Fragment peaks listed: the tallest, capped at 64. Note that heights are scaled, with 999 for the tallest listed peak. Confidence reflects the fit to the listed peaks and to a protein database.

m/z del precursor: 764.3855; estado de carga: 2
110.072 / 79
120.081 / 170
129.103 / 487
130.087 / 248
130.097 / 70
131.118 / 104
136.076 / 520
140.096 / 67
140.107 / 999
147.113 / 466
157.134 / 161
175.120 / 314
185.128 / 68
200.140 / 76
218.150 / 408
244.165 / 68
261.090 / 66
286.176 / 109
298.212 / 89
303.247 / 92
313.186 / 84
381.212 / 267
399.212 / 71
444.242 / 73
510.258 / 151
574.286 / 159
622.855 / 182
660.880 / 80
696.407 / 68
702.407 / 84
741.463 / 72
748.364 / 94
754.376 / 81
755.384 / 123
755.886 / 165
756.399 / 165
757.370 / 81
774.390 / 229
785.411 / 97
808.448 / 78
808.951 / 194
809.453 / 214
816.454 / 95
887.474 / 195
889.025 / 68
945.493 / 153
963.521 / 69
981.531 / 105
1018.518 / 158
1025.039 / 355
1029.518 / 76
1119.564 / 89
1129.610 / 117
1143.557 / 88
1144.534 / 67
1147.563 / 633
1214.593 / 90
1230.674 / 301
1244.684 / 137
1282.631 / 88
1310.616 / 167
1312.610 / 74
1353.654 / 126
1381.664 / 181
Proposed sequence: FK[Propionyl]GRNDLMEYAK
Conf.: probable
Runners-up: none close
Modified residues: propionylation on K2
Formula: C68H106N18O20S
Mass error: +0.8 ppm
Explained intensity: 48%
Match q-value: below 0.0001
Protein: Argininosuccinate synthase (ASS1, P00966)
Location: 154-165
Taxon: Homo sapiens
Observed mass: 1526.756 Da
Order taken from the database: F1-D6
Identified fragments: 120.08 (imm. F), 129.10 (y1-H2O), 130.09 (y1-NH3), 136.08 (imm. Y), 147.11 (y1), 200.14 (y2-H2O), 218.15 (y2), 261.09 (int(ME)), 381.21 (y3), 444.24 (b7^2), 510.26 (y4), 574.29 (b9^2), 754.38 (y6), 755.38 (parent-H2O^2), 755.89 (parent-H2O^2 13C), 757.37 (b6-NH3), 774.39 (b6), 887.47 (b7), 1018.52 (b8), 1119.56 (a9), 1147.56 (b9), 1282.63 (a10), 1310.62 (b10), 1381.66 (b11)

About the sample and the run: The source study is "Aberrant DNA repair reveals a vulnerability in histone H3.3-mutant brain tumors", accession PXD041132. Source species: Homo sapiens. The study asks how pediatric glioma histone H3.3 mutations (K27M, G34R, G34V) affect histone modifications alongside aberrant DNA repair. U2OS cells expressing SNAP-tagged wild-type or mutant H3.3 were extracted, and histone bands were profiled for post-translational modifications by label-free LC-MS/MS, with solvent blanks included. Sample details: strain: U2OS; material: cells (histone gel bands from total extract). Enzymatic digestion was performed using trypsin. Which instrument and fragmentation? Q Exactive HF and HCD.